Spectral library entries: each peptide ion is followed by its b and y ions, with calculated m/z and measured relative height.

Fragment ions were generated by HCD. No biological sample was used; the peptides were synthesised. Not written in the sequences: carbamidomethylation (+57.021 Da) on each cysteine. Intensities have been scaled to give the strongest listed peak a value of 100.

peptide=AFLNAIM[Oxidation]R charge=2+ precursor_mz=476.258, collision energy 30
175.119=15 (y1)
219.113=85 (b2)
310.663=3 (y5²⁺)
322.154=14 (y2)
332.197=9 (b3)
367.205=3 (y6²⁺)
435.238=21 (y3)
440.739=4 (y7²⁺)
446.240=3 (b4)
506.276=37 (y4)
517.277=5 (b5)
620.318=100 (y5)
733.403=87 (y6)
880.471=3 (y7)

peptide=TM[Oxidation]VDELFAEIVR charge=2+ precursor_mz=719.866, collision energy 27
175.119=8 (y1)
249.090=83 (b2)
274.187=9 (y2)
348.159=27 (b3)
387.271=11 (y3)
463.186=12 (b4)
516.314=13 (y4)
587.351=30 (y5)
592.228=12 (b5)
669.342=4 (y11²⁺)
705.312=9 (b6)
734.420=60 (y6)
847.504=36 (y7)
852.381=3 (b7)
923.418=1 (b8)
976.546=25 (y8)
1052.460=2 (b9)
1091.573=68 (y9)
1190.642=100 (y10)

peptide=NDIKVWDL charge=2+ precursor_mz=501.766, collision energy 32
132.102=98 (y1)
230.077=81 (b2)
247.129=50 (y2)
343.161=41 (b3)
433.208=16 (y3)
436.219=3 (b7²⁺)
471.256=9 (b4)
532.277=6 (y4)
570.325=39 (b5)
660.372=100 (y5)
756.404=11 (b6)
773.456=28 (y6)
871.431=19 (b7)
888.483=7 (y7)

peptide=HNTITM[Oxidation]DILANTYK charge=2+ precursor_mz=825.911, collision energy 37
147.113=29 (y1)
252.109=100 (b2)
310.176=31 (y2)
353.157=30 (b3)
411.224=19 (y3)
415.179=8 (b7²⁺)
466.241=15 (b4)
525.267=24 (y4)
567.289=8 (b5)
596.304=27 (y5)
709.388=19 (y6)
714.324=3 (b6)
822.472=14 (y7)
829.351=32 (b7)
937.499=7 (y8)
942.435=23 (b8)
1055.519=7 (b9)
1126.556=4 (b10)
1185.582=3 (y10)